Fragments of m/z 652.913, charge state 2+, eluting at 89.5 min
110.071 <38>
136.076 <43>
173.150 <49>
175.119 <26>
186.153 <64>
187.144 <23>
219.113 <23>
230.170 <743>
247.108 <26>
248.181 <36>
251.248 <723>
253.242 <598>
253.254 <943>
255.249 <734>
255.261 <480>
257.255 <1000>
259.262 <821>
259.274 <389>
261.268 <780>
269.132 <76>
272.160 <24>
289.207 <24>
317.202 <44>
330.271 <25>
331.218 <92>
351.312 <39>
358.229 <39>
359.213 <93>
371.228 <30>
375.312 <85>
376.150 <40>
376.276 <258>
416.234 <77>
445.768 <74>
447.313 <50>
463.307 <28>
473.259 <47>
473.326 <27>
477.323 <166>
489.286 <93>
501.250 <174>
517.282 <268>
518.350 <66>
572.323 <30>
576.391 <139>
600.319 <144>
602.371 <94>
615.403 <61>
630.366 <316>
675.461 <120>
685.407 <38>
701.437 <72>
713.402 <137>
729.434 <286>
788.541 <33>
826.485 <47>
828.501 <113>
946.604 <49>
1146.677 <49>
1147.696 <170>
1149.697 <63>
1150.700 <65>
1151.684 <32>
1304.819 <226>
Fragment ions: 376.276 [y1 +K(+229.16)] | 477.323 [y2 +T] | 576.391 [y3 +V] | 675.461 [y4 +V] | 788.541 [y5 +I] | 946.604 [y7 +GT] | 359.213 [b1 +(+229.16)-E] | 416.234 [b2 +G] | 517.282 [b3 +T] | 630.366 [b4 +I] | 729.434 [b5 +V] | 828.501 [b6 +V] | 331.218 [a1] | 489.286 [a3] | 602.371 [a4] | 701.437 [a5] | 1304.819 [parent] | 230.170 [whole tag]
Proposed sequence: (+229.16)-EGTIVVTK(+229.16) - 99%
Elemental formula: C53[13C]8H107N11[15N]2O17
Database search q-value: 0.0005
Species: Mytilus galloprovincialis
Precursor neutral mass: 1303.811 Da
Residues the ladder does not order: none

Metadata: The sample was prepared from Mytilus galloprovincialis. The digest was prepared with trypsin. Note that the instrument was LTQ Orbitrap Elite.